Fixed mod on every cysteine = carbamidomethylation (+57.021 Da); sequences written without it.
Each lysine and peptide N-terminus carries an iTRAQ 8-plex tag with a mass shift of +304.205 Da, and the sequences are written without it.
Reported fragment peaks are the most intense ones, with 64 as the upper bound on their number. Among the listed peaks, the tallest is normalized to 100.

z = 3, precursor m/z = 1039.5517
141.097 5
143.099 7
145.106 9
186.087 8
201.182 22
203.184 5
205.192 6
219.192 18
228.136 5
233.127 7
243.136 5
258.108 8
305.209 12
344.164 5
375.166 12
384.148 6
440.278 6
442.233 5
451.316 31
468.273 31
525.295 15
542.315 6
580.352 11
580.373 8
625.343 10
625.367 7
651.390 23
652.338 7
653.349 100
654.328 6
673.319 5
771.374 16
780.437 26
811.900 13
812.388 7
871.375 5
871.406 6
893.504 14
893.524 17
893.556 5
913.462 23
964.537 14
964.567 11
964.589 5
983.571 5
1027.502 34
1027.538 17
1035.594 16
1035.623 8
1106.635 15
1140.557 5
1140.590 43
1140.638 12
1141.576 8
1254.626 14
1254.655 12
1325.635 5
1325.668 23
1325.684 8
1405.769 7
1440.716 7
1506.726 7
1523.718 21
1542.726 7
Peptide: YGQPYNINADTVAGELAAALEAEK [high]
Modified residues: only the fixed ones
Molecular formula: C124[13C]14H218N34[15N]2O45
Calculated monoisotopic mass: 3115.6287 Da
Bonds covered: 18 of 23
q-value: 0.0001
Precursor neutral mass: 3115.633 Da
Peak identities:
141.097 5 unknown
143.099 7 unknown
145.106 9 unknown
186.087 8 internal GQ
201.182 22 unknown
203.184 5 unknown
205.192 6 unknown
219.192 18 unknown
228.136 5 unknown
233.127 7 unknown
243.136 5 unknown
258.108 8 internal AGE
305.209 12 intact tag
344.164 5 unknown
375.166 12 internal PYN
384.148 6 unknown
440.278 6 a1
442.233 5 unknown
451.316 31 y1
468.273 31 b1
525.295 15 b2
542.315 6 unknown
580.352 11 y2
580.373 8 unknown
625.343 10 unknown
625.367 7 a3
651.390 23 y3
652.338 7 unknown
653.349 100 b3
654.328 6 unknown
673.319 5 unknown
771.374 16 unknown
780.437 26 y4
811.900 13 unknown
812.388 7 unknown
871.375 5 unknown
871.406 6 unknown
893.504 14 unknown
893.524 17 y5
893.556 5 unknown
913.462 23 b5
964.537 14 unknown
964.567 11 y6
964.589 5 unknown
983.571 5 unknown
1027.502 34 b6
1027.538 17 unknown
1035.594 16 y7
1035.623 8 unknown
1106.635 15 y8
1140.557 5 unknown
1140.590 43 b7
1140.638 12 unknown
1141.576 8 unknown
1254.626 14 unknown
1254.655 12 b8
1325.635 5 unknown
1325.668 23 unknown
1325.684 8 b9
1405.769 7 y11
1440.716 7 b10
1506.726 7 unknown
1523.718 21 b11-H2O
1542.726 7 unknown

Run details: The sample material stems from Arachis hypogaea. Experimental condition: run type: fraction series; material: shell; extract: high-pH reversed-phase peptide fraction; itraq channels: mixed treatment conditions. Protein cleavage by trypsin. MS instrument: TripleTOF 5600.